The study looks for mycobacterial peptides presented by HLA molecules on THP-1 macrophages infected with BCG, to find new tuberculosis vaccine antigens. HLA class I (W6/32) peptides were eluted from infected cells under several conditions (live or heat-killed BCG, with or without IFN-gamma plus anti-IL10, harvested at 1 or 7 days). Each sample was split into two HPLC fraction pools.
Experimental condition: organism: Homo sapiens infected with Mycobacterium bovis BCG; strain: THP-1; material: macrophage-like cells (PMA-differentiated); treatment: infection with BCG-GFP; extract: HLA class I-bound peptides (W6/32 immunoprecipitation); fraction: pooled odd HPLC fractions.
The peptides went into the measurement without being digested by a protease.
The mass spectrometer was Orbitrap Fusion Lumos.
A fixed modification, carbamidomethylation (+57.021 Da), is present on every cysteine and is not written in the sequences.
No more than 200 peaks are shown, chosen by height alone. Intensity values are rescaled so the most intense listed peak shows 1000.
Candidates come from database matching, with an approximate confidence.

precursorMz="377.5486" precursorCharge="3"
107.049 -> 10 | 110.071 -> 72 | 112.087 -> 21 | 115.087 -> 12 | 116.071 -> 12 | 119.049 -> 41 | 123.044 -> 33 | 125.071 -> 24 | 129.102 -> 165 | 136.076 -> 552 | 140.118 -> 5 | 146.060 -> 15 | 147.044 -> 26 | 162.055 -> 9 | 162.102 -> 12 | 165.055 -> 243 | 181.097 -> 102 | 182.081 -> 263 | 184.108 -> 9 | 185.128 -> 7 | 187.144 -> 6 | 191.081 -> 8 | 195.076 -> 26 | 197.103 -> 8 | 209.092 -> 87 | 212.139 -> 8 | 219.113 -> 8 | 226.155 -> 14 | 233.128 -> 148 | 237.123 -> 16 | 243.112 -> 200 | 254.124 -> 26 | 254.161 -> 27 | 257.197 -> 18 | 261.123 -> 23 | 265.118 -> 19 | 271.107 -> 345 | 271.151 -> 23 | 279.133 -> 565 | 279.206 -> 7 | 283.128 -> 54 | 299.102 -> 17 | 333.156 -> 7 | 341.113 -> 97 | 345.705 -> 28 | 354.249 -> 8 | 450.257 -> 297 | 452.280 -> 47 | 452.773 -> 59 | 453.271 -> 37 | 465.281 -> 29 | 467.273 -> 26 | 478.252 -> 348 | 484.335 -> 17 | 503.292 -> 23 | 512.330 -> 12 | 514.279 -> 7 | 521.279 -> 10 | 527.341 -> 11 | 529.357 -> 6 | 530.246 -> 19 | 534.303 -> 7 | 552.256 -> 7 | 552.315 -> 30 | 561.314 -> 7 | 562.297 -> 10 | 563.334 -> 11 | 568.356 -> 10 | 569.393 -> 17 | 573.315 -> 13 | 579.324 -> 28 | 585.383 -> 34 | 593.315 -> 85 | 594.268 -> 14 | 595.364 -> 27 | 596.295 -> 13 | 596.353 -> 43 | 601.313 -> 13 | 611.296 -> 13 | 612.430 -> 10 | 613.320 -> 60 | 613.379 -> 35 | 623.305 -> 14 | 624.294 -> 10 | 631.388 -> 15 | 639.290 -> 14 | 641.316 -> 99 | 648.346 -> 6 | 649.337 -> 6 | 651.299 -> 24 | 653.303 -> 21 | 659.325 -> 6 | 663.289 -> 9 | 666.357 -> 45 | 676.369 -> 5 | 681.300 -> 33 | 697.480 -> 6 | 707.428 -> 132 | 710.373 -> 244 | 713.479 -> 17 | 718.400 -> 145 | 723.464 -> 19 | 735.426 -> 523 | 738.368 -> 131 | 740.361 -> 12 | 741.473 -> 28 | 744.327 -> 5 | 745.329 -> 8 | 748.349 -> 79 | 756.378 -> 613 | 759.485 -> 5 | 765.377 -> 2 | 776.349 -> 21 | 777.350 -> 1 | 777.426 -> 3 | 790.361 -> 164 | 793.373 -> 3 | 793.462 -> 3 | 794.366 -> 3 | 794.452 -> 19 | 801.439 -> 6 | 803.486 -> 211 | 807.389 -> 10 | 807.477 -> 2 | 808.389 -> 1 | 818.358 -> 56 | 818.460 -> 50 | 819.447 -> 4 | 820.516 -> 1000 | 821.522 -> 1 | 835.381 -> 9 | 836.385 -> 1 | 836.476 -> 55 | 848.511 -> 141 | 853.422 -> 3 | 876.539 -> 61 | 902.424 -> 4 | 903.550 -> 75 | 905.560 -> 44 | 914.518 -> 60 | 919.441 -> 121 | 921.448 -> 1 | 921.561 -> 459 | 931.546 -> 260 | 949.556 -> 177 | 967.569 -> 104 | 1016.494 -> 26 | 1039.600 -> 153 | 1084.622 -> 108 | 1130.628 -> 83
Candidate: (pyro)-QPKKNRITY
Confidence: 99%
Error: -0.4 ppm
Intensity explained: 41%
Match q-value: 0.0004
Observed mass: 1129.624 Da
Ions assigned:
- 112.087: immonium R-NH3
- 136.076: immonium Y
- 181.097: a2
- 182.081: y1
- 191.081: b2-H2O
- 209.092: b2
- 265.118: y2-H2O
- 283.128: y2
- 354.249: internal PKK
- 452.773: y7-H2O²⁺
- 453.271: y7-H2O²⁺ 13C
- 465.281: b4
- 512.330: internal KNRI
- 527.341: internal KKNR
- 534.303: y4-H2O
- 552.315: y4
- 561.314: b5-H2O
- 562.297: b5-NH3
- 579.324: b5
- 648.346: y5-H2O
- 666.357: y5
- 707.428: a6
- 718.400: b6-NH3
- 735.426: b6
- 777.426: y6-NH3
- 794.452: y6
- 820.516: a7
- 821.522: a7 13C
- 848.511: b7
- 921.561: a8
- 931.546: b8-H2O
- 949.556: b8
- 1130.628: parent